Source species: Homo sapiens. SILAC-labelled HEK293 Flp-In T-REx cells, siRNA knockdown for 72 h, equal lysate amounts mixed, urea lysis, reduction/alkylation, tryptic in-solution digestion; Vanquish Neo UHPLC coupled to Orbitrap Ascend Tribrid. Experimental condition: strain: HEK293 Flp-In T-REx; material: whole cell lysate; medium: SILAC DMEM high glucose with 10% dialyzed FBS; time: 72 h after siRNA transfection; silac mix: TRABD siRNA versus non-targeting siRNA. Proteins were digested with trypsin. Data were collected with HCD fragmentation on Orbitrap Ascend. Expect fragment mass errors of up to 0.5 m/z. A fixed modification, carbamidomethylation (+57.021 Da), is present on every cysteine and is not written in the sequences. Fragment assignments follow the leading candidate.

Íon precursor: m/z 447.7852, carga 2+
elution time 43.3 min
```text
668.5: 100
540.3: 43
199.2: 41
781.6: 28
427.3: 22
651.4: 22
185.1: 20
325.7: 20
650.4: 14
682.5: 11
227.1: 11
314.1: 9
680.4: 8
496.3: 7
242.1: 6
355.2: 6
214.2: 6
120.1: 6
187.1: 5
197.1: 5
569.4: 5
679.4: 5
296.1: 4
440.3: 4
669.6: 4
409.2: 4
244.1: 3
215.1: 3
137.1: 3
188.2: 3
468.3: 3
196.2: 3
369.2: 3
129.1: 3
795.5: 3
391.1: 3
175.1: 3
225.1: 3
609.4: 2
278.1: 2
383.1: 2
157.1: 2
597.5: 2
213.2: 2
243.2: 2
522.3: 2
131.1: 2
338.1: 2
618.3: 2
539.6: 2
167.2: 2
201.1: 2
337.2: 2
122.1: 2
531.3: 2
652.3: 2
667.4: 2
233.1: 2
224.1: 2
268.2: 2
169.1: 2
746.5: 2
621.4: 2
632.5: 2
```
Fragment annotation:
  185.1 y_1+
  199.2 a_2+
  227.1 b_2+
  296.1 y_2-H2O+
  314.1 y_2+
  325.7 y_5-H2O++
  338.1 b_3-NH3+
  355.2 b_3+
  409.2 y_3-H2O+
  427.3 y_3+
  440.3 a_4+
  468.3 b_4+
  522.3 y_4-H2O+
  540.3 y_4+
  650.4 y_5-H2O+
  651.4 y_5-NH3+
  652.3 y_5-NH3+ 13C
  668.5 y_5+
  669.6 y_5+ 13C
  682.5 a_6+
  781.6 y_6+
Assignment: LLQIIER[Label:13C(6)15N(4)]
Confidence: 99%
Calculated monoisotopic mass: 893.5574 Da
Error: -1.7 ppm
Bond coverage: 6 of 6
Organism: Homo sapiens